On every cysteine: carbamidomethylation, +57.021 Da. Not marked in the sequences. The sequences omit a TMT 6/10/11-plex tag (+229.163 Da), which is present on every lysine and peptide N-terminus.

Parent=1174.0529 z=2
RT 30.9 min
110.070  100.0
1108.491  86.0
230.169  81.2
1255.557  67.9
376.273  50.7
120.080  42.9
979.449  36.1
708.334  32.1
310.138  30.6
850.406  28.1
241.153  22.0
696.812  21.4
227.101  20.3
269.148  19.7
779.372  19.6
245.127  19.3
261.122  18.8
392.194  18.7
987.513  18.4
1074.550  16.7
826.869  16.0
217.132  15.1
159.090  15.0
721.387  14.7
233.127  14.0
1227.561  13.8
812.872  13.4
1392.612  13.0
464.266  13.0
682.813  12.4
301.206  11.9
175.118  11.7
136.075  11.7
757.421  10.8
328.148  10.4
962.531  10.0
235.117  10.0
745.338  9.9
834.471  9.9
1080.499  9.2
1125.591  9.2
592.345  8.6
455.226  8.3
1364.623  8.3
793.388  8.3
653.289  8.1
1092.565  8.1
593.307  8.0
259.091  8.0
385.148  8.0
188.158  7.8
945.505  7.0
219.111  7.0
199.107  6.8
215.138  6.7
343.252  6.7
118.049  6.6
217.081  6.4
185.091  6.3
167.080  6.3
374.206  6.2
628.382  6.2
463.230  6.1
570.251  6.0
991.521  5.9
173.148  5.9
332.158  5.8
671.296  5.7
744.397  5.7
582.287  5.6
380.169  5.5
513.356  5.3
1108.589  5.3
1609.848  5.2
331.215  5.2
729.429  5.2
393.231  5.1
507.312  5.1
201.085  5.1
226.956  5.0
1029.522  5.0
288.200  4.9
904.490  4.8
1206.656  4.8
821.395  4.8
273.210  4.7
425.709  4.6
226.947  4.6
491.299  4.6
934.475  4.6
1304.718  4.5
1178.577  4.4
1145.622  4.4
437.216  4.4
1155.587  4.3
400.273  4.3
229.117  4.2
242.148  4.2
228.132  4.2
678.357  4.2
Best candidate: AYEDAAEEFHPYIPFFAT (confidence 99%)
Modifications: only the fixed ones; Formula: C110[13C]4H152N21[15N]O32; Error: -5.8 ppm; Matched intensity: 57%; Bond coverage: 13 of 17; Residues whose order the peaks leave open: P14-T18
Peak annotations: imm H 110.070, imm F 120.080, imm Y 136.075, int(AE) 201.085, int(PF-CO) 217.132, int(FA) 219.111, intact tag 230.169, int(PY-CO) 233.127, int(HP) 235.117, int(PF) 245.127, int(EE) 259.091, int(PY) 261.122, a1 273.210, b1 301.206, int(PYI) 374.206, int(PFF) 392.194, int(PFFA) 463.230, b2 464.266, y5 582.287, b3 593.307, b10²⁺ 696.812, b4 708.334, b11²⁺ 745.338, b5 779.372, b12²⁺ 826.869, b6 850.406, b7 979.449, a8 1080.499, b8 1108.491, a9 1227.561, b9 1255.557, a10 1364.623, b10 1392.612

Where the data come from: The proteins were cleaved with trypsin. Which fragmentation method? HCD.